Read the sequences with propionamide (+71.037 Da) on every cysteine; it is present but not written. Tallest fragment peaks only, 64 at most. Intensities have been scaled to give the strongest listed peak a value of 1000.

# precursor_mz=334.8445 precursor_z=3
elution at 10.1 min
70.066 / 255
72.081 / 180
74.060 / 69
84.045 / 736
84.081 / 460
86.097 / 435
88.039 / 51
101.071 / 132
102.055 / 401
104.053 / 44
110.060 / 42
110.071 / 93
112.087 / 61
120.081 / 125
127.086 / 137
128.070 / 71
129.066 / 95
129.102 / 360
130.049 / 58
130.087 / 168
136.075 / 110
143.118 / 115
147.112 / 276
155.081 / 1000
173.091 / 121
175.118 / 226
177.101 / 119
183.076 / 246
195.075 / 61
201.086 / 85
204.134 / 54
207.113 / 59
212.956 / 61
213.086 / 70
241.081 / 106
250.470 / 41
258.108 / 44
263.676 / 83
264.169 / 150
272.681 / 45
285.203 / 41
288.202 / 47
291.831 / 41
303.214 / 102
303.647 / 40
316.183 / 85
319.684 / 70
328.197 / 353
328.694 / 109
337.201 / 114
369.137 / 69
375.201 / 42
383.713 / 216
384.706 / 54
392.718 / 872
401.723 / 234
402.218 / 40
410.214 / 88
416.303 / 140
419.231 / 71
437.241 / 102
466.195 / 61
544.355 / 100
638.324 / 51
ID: EAEEQLRK
Assignment confidence: 0.99
Modified residues: none; Chemical formula: C41H71N13O16; Theoretical neutral mass: 1001.5142 Da; Precursor mass error: -2.5 ppm; Bonds covered: 6 of 7; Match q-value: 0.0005; Protein: Plectin (PLEC, A0A3Q1MRS3); Protein positions: 871-878; Organism: Bos taurus; Measured neutral mass: 1001.512 Da
Peak labels: 392.718 (y6-H2O^2), 84.045 (imm. E-H2O), 84.081 (imm. K-NH3), 86.097 (imm. L/I), 102.055 (a1), 129.102 (y1-H2O), 328.197 (y5-H2O^2), 147.112 (y1), 183.076 (b2-H2O), 401.723 (y6^2), 130.087 (y1-NH3), 264.169 (y4-NH3^2), 101.071 (imm. Q), 173.091 (a2), 337.201 (y5^2), 303.214 (y2), 437.241 (y7^2), 544.355 (y4), 201.086 (b2), 74.060 (y1^2), 112.087 (imm. R-NH3), 272.681 (y4^2), 258.108 (int(EQ)), 285.203 (y2-H2O), 291.831 (y7^3)

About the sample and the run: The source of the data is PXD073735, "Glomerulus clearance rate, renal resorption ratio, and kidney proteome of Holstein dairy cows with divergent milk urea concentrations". The origin of the sample is Bos taurus. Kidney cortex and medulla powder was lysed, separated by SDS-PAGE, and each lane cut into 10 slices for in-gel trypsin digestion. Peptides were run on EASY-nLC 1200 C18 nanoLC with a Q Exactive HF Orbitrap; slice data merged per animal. Sample conditions: strain: German Holstein; material: kidney cortex and medulla; medium: total mixed ration, 15% crude protein. Peptides were produced with trypsin as the protease. Note that the instrument was Q Exactive HF.